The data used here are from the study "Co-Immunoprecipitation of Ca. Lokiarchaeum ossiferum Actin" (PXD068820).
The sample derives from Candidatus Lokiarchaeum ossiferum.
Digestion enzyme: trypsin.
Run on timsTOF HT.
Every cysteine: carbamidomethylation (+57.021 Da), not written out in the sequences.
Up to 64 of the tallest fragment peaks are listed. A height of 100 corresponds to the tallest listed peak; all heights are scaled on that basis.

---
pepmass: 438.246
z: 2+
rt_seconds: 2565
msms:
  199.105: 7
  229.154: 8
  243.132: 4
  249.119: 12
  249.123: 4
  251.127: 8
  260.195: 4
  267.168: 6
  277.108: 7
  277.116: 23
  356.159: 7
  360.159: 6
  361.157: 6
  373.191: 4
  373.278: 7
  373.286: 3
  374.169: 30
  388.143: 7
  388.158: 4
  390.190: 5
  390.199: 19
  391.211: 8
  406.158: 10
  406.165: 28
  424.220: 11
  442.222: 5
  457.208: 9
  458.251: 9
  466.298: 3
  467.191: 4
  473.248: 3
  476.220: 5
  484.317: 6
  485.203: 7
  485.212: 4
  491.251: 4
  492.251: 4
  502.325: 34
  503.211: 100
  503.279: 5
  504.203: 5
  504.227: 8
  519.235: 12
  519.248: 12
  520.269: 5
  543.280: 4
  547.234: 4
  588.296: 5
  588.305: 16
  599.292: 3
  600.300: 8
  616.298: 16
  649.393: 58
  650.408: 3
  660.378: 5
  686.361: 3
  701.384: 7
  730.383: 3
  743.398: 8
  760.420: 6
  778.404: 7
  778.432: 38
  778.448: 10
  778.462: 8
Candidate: PEFELLK
Probability: 0.98
Modified residues: none
Matched intensity: 55%
Bond coverage: 5 of 6
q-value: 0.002
Species: Candidatus Lokiarchaeum
Neutral mass: 874.477 Da
Labelled peaks:
199.105: a2
243.132: int(EL)
249.123: int(EF-CO)
260.195: y2
277.116: int(EF)
356.159: b3-H2O
373.278: y3
374.169: b3
390.199: int(FEL)
406.158: int(EFE)
484.317: y4-H2O
485.203: b4-H2O
502.325: y4
503.211: b4
616.298: b5
649.393: y5
760.420: y6-H2O
778.432: y6